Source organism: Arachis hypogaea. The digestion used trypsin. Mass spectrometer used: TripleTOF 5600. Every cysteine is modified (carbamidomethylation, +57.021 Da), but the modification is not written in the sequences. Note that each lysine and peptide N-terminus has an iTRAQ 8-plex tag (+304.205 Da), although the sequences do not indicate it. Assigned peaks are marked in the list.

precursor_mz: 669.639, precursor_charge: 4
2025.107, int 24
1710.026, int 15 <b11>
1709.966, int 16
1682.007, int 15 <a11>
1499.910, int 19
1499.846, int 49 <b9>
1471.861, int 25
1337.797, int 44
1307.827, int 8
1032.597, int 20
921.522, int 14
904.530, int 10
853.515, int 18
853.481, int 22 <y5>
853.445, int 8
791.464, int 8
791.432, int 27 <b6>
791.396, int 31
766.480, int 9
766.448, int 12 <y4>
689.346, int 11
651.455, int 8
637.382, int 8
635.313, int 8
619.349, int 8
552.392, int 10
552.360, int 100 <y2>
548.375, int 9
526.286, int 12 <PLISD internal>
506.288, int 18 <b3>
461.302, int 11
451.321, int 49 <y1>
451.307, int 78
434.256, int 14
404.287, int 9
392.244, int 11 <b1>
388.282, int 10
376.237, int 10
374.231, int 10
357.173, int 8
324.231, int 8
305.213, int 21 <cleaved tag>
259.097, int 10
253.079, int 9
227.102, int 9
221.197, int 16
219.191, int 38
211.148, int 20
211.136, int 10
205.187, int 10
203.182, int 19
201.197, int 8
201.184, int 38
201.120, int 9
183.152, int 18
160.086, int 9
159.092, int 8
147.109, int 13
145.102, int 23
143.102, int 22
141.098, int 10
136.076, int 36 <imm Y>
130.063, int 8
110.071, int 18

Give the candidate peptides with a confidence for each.
SGGLGDLKYPLISDVTK
Conf.: confident, 99%

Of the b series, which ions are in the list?
b1, b3, b6, b9 and b11.